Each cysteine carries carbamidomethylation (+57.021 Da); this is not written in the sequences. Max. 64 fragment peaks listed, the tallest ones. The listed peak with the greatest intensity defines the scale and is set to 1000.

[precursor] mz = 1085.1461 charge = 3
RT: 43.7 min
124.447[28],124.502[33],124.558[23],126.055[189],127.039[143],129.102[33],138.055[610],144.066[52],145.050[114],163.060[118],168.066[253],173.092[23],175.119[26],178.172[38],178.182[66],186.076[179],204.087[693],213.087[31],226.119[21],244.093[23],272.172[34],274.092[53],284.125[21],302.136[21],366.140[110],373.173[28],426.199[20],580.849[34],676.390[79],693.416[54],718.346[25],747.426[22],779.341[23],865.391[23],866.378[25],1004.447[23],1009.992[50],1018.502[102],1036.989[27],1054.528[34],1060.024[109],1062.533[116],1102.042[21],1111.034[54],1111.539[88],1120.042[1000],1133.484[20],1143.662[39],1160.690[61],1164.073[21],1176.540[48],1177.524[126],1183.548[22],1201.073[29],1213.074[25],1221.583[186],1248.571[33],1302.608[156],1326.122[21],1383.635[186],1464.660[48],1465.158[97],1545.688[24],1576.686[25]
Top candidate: unknown
Measured neutral mass: 3252.416 Da

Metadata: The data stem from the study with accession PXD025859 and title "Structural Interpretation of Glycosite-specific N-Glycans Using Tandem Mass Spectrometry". Sample details: organism: Mus musculus; material: brain; treatment: hexosaminidase. For digestion, trypsin was used. MS2 spectra: HCD, acquired on Orbitrap Fusion Lumos.